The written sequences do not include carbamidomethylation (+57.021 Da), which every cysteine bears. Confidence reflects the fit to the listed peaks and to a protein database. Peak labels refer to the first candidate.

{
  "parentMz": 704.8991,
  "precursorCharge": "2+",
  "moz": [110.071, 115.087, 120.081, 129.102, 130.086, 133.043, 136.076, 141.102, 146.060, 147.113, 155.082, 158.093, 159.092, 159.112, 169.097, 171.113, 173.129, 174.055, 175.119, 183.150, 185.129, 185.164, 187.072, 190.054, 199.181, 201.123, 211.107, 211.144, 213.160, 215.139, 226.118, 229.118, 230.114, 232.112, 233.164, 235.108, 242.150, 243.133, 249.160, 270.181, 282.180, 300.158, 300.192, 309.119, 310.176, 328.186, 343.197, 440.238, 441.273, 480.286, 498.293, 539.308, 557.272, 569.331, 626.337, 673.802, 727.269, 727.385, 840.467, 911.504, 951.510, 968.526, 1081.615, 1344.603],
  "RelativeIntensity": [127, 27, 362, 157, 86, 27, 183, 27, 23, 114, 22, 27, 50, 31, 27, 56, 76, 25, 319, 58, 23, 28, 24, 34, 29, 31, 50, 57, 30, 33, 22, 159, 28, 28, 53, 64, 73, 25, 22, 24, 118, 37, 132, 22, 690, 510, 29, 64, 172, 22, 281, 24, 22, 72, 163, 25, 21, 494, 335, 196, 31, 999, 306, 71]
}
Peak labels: Imm-H (110.071), y1-NH3 (158.093), internal LG (171.113), y1 (175.119), internal AI (185.129), internal VL-CO (185.164), a2 (201.123), b2-H2O (211.107), internal VL (213.160), internal IT (215.139), b2 (229.118), internal LGA (242.150), internal VLG (270.181), a3 (300.192), b3-H2O (310.176), b3 (328.186), internal GAIT (343.197), y3 (440.238), b4 (441.273), b5-H2O (480.286), b5 (498.293), y4 (539.308), b6 (569.331), y5 (626.337), y6 (727.385), y7 (840.467), y8 (911.504), y9-NH3 (951.510), y9 (968.526), y10 (1081.615)
Putative peptide: [Formyl]-LSVLGAITSVQHR (confidence 0.90)
PTMs: formylation on the N-terminus | Bond coverage: 10 of 12 | Measured neutral mass: 1407.784 Da

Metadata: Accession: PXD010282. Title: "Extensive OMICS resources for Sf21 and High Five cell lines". Organisms in this study: Spodoptera frugiperda and Trichoplusia ni. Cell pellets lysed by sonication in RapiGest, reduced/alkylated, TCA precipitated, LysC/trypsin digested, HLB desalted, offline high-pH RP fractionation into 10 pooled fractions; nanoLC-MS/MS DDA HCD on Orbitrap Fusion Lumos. Conditions of this sample: strain: Sf21; material: cells; extract: tryptic peptides, high pH reversed-phase prefractionated; method: MaxQuant Andromeda peak list, HCD FTMS. The peptides come from proteins digested with trypsin. The software merged each recognised isotope cluster into one peak at charge 1.